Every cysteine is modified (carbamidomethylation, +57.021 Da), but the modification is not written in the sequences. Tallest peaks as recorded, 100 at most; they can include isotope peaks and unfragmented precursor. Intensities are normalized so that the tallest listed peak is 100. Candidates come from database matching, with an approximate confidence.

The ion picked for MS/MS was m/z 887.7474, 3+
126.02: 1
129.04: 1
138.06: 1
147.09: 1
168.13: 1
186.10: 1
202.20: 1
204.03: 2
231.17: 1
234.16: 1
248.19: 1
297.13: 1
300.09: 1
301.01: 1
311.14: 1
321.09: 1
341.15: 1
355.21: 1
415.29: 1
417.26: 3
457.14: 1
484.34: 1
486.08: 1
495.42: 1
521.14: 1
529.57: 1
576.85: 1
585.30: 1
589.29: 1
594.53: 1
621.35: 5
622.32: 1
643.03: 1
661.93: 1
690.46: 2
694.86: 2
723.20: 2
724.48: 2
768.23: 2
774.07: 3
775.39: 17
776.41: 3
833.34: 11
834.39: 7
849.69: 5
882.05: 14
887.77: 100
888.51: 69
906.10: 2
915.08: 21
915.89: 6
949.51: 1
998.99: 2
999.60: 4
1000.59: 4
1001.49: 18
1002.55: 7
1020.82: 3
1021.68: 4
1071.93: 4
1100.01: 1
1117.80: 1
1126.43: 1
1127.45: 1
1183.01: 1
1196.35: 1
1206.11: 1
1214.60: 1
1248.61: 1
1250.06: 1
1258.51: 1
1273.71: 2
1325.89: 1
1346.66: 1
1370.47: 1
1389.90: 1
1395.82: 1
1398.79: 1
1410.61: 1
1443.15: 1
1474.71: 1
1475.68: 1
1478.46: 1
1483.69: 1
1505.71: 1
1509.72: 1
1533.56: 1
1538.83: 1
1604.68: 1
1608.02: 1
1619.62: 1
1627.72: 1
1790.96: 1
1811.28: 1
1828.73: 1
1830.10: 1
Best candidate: NRNVHPDPKESNFSDTTTNWSSK
Confidence: confident
Modifications: none | Matched intensity: 27% | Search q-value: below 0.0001 | Organism: Mus musculus | Measured neutral mass: 2660.220 Da
Fragment ions:
* 915.08 = y16^2+
* 775.39 = b20-18^3+ or b20-17^3+
* 882.05 = p-18^3+
* 833.34 = b7
* 834.39 = b7 isotope
* 849.69 = y22^3+
* 417.26 = b7^2+
* 768.23 = b13^2+
* 690.46 = a6
* 1273.71 = y11
* 906.10 = y16-18^2+
* 594.53 = b10^2+
* 1126.43 = y10
* 1214.60 = b21^2+
* 321.09 = y3
* 234.16 = y2
* 1127.45 = y10 isotope
* 147.09 = y1
* 1196.35 = y21^2+
* 129.04 = y1-18
* 484.34 = b4
* 1474.71 = y13
* 1828.73 = y16
* 1475.68 = y13 isotope

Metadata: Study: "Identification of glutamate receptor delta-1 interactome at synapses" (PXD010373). The material is from Mus musculus. Recorded for this sample: strain: Swiss; material: brain synaptic membrane fraction; time: postnatal day 15; extract: immunoprecipitation, on-bead tryptic digest. Proteins were subjected to digestion with trypsin. Run on Orbitrap Fusion Lumos, fragmented with HCD. MS2 resolution: low (0.5 m/z tolerance).